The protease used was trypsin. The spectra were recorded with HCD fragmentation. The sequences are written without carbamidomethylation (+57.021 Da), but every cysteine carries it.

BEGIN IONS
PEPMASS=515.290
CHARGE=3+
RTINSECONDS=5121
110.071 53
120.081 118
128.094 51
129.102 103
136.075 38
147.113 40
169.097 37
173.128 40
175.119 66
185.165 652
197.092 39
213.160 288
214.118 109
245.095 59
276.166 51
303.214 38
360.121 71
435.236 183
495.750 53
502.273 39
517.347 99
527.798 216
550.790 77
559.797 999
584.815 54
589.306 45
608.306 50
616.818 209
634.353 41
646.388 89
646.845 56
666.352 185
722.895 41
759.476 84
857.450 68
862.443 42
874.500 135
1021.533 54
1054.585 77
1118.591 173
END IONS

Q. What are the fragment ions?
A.
y1-18	129.102
y1	147.113
a2	185.165
b2	213.160
int(VN)	214.118
int(PM[+15.9949])	245.095
y2	303.214
int(PM[+15.9949]D)	360.121
y4	517.347
y9-64^2	527.798
y9-18^2	550.790
y9^2	559.797
y10-64^2	584.815
y10-17^2	608.306
y10^2	616.818
y11-64^2	634.353
y5	646.388
y11^2	666.352
y12^2	722.895
y6	759.476
y7	874.500
y8	1021.533
y9-64	1054.585
y9	1118.591

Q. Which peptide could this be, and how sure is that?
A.
- VIVNPM[+15.9949]DLETIRK: high